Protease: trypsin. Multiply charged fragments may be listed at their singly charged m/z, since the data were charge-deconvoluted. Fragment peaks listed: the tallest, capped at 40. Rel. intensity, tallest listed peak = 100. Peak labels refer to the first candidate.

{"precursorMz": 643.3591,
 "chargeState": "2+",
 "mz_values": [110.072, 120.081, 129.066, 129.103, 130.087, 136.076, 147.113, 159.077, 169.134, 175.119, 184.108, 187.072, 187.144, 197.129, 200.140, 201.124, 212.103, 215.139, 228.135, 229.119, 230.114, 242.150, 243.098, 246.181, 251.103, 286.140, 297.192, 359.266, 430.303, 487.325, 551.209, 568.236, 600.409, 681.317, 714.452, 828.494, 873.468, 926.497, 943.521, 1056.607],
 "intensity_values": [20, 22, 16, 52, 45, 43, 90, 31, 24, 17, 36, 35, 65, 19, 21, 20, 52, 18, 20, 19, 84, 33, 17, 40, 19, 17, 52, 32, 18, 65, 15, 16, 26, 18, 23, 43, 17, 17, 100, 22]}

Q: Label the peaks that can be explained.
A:
ion	m/z
y(1)+	147.113
y(2)+	246.181
y(3)+	359.266
y(4)+	430.303
y(5)+	487.325
y(6)+	600.409
y(7)+	714.452
y(8)+	828.494
y(9)+	943.521
y(10)+	1056.607
b(2)+	129.066
b(3)+	230.114
y(1)-H2O+	129.103
y(1)-NH3+	130.087
y(9)-NH3+	926.497
b(3)-H2O+	212.103
internal-GT	159.077
internal-TL-CO	187.144
internal-TL-H2O	197.129
internal-NL-CO	200.140
internal-LD-CO	201.124
internal-TL	215.139
internal-NL	228.135
internal-LD	229.119
internal-LGA	242.150

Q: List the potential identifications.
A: AGTLDNNLGALVK
Reliability: 0.99
Runners-up: none close